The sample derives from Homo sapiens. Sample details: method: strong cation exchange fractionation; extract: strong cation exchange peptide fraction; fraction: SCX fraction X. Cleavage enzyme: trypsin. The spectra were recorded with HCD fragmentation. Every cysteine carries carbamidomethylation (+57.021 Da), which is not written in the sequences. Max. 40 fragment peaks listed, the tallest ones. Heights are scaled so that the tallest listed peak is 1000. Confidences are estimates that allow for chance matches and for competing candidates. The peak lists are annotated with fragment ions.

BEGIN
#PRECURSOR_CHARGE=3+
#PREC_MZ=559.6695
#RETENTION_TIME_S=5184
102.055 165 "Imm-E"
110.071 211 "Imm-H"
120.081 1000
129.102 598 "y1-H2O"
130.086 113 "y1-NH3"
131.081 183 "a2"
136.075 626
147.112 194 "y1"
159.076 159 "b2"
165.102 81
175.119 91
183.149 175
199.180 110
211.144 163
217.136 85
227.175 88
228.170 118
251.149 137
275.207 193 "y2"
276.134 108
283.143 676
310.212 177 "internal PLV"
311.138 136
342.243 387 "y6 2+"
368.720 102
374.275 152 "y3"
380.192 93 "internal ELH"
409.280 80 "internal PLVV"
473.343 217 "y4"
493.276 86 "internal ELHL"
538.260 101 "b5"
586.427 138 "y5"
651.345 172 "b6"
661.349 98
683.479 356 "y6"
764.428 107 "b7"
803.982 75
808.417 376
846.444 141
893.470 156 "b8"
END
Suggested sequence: ASELHLLETPLVVKK
Certainty: very high, 99%
Mods: none
Cleavages seen: 11 of 14
From protein: Protein ELYS (AHCTF1, Q8WYP5)
Protein positions: 1167-1181